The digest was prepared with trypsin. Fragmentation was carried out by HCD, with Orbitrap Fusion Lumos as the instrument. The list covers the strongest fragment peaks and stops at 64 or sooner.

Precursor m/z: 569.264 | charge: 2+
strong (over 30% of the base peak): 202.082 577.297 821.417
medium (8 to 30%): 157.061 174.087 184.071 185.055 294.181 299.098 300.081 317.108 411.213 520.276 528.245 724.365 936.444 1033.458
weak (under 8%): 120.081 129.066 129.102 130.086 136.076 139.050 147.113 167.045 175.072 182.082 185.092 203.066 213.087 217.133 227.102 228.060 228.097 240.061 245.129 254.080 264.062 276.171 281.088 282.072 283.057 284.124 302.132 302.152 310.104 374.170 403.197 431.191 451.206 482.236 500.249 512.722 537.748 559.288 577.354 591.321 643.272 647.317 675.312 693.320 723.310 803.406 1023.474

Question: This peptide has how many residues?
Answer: Peptide length = 10 residues.

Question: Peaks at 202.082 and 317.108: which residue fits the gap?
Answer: That is a gap of 115.026, so it matches aspartate (D) (residue mass 115.027).

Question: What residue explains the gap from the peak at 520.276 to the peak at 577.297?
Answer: The spacing comes out at 57.021. That corresponds to glycine (G), residue mass 57.021.

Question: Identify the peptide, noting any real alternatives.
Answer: NSDPFGPEFK
Certainty: 99%

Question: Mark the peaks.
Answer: F immonium at 120.081, y1-H2O at 129.102, y1-NH3 at 130.086, y1 at 147.113, a2 at 174.087, int(SD-CO) at 175.072, b2-H2O at 184.071, b2-NH3 at 185.055, int(DP-CO) at 185.092, b2 at 202.082, int(SD) at 203.066, int(DP) at 213.087, int(PF-CO) at 217.133, int(PE) at 227.102, int(PF) at 245.129, y2-H2O at 276.171, int(GPE) at 284.124, y2 at 294.181, b3-H2O at 299.098, b3-NH3 at 300.081, int(PFG) at 302.152, b3 at 317.108, int(PEF) at 374.170, y7^2 at 411.213, int(FGPE) at 431.191, y4 at 520.276, int(PFGPE) at 528.245, y5-H2O at 559.288, y5 at 577.297, int(PFGPEF) at 675.312, y6 at 724.365, y7-H2O at 803.406, y7 at 821.417, y8 at 936.444, y9 at 1023.474

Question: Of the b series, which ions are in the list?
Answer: b2 and b3.

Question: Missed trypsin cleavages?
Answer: None present.

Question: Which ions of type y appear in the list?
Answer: y1, y2, y4, y5, y6, y7, y8 and y9.